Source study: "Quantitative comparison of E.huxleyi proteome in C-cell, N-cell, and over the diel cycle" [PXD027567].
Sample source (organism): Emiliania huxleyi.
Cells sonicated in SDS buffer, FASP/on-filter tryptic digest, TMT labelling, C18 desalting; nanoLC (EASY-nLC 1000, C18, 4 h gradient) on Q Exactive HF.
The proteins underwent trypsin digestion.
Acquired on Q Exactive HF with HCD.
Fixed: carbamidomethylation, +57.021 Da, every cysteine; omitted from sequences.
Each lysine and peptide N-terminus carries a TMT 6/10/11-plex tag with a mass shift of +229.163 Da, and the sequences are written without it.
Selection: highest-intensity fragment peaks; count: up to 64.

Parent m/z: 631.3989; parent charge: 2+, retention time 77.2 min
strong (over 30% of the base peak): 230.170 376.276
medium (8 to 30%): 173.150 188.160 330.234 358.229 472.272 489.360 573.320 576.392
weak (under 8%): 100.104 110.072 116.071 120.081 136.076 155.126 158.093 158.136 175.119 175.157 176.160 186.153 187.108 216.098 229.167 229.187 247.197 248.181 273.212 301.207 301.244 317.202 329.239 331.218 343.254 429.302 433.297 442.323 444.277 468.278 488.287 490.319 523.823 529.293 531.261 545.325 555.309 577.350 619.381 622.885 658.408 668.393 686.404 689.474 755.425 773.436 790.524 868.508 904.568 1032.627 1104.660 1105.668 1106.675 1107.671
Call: QNTLSLK - confident
Modified residues: only the fixed ones; Formula: C50[13C]8H102N12[15N]2O16; Theoretical neutral mass: 1260.7807 Da; Explained intensity: 60%; Bonds covered: 6 of 6; Protein match: Ribosomal protein L15 (EHUX00137_LOCUS41662, A0A7S3TQQ8); Protein positions: 205-211; Precursor neutral mass: 1260.783 Da; Residues whose order the peaks leave open: none
Ion assignments: whole tag = 230.17, a(1) = 330.23, b(1) = 358.23, y(1) = 376.28, a(2) = 444.28, b(2) = 472.27, y(2) = 489.36, a(3) = 545.33, b(3)-H2O = 555.31, b(3) = 573.32, y(3) = 576.39, p-NH3++ = 622.89, a(4) = 658.41, b(4)-H2O = 668.39, b(4) = 686.40, y(4) = 689.47, b(5)-H2O = 755.43, b(5) = 773.44, y(5) = 790.52, b(6)-H2O = 868.51, y(6) = 904.57